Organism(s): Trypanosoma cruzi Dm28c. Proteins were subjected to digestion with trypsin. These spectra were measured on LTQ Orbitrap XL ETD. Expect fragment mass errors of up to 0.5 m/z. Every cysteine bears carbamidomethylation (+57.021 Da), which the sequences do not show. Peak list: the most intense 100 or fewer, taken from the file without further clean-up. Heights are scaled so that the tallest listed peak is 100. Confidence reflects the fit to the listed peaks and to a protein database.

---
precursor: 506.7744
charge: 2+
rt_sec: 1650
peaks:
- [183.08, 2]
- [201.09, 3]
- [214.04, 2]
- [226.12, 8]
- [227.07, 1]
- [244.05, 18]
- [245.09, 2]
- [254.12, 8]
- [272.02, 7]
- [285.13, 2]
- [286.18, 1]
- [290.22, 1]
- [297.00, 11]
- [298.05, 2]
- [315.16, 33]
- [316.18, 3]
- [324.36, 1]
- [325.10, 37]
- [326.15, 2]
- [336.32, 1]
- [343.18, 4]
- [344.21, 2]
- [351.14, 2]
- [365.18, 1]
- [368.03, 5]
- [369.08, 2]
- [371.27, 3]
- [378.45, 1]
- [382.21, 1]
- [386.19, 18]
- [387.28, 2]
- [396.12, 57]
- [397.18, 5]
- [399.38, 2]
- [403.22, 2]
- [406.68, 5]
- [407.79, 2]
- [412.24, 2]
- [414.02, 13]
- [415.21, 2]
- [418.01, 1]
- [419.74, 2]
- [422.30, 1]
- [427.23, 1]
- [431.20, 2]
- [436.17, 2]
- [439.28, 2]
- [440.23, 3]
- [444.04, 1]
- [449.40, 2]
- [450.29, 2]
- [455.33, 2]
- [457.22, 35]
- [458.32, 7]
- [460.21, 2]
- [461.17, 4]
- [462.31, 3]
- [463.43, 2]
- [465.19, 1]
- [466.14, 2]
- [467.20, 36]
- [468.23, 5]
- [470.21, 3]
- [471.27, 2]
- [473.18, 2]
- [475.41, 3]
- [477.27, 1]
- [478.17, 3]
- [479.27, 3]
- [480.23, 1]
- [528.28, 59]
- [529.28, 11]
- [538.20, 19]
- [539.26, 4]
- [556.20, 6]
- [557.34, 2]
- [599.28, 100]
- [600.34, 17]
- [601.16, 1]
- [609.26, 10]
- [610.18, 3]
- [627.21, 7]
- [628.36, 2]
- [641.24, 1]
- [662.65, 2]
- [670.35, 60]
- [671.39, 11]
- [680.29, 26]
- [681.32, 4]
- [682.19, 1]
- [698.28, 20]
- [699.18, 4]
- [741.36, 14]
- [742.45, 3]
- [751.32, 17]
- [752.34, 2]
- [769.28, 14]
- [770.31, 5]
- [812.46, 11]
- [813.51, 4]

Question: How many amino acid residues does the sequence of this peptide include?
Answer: Residue count: 12.

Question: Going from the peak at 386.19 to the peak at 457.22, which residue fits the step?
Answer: The observed gap, 71.03, agrees with the residue mass of alanine (A), 71.04.

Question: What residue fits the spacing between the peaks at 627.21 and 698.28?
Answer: Difference 71.07, in line with alanine (A) (residue mass 71.04).

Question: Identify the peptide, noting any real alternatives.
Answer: EAAAAAAAAAPK - 0.99

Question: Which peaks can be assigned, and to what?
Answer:
599.28	y7
670.35	y8
528.28	y6
396.12	b5-H2O
325.10	b4-H2O
467.20	b6-H2O
457.22	y5
315.16	y3
680.29	b9-H2O
698.28	b9
538.20	b7-H2O
386.19	y4
244.05	a3 or y2
600.34	y7 13C
751.32	b10-H2O
769.28	b10
741.36	y9
414.02	b5
671.39	y8 13C
812.46	y10
529.28	y6 13C
609.26	b8-H2O
254.12	b3-H2O
226.12	y2-H2O
272.02	b3
627.21	b8
458.32	y5 13C
556.20	b7
468.23	b6-H2O 13C
770.31	b10 13C
397.18	b5-H2O 13C
343.18	b4
681.32	b9-H2O 13C
539.26	b7-H2O 13C
699.18	b9 13C
813.51	y10 13C
201.09	b2
742.45	y9 13C
440.23	y5-NH3
610.18	b8-H2O 13C
415.21	b5 13C
387.28	y4 13C
628.36	b8 13C
183.08	b2-H2O
752.34	b10-H2O 13C
557.34	b7 13C

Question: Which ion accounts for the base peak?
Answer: m/z 599.28 is identified as y7, representing the last 7 residues (AAAAAPK), charge 1+.